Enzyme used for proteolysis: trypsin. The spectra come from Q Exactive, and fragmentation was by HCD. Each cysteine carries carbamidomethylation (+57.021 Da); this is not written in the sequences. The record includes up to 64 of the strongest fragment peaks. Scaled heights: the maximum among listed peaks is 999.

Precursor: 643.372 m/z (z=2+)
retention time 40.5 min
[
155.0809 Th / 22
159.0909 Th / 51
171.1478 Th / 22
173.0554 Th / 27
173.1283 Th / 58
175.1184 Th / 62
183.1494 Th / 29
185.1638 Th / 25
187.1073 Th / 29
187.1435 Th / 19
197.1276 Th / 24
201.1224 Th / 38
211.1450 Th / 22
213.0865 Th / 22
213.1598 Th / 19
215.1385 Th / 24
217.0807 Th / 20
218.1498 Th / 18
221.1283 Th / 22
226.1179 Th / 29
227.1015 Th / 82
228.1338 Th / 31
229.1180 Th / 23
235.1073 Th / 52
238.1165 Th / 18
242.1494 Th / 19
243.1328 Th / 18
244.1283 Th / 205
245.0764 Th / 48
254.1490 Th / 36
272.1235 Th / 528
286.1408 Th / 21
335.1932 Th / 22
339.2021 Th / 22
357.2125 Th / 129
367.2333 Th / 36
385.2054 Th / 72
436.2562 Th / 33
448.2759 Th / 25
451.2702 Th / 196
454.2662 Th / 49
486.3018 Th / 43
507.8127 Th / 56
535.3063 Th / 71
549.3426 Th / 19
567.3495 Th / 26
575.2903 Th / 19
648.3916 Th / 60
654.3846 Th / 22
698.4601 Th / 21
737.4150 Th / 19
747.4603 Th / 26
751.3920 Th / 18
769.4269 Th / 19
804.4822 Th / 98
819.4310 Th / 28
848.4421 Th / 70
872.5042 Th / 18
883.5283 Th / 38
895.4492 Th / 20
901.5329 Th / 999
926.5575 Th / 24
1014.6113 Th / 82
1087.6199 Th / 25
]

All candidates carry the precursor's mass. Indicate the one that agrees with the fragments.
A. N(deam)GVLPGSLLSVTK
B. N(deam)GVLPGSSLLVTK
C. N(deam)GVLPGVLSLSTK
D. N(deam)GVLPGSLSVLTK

It's C: N(deam)GVLPGVLSLSTK. The counts of b and y ions that match are 9 for A, 9 for B, 13 for C and 9 for D.

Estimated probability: 0.98
Assignments:
PG internal 155.08
b(2) 173.06
LS-CO internal 173.13
LP-CO internal 183.15
VL-CO internal 185.16
LS internal 201.12
LP internal 211.15
VL internal 213.16
a(3) 244.13
PGV internal 254.15
b(3) 272.12
y(3) 335.19
a(4) 357.21
GVLP internal 367.23
b(4) 385.21
y(4) 448.28
y(9) 2+ 451.27
PGVLS internal 454.27
y(10) 2+ 507.81
y(5) 535.31
PGVLSL internal 567.35
y(6) 648.39
y(7) 747.46
y(8) 804.48
y(9)-H2O 883.53
y(9) 901.53
y(10) 1014.61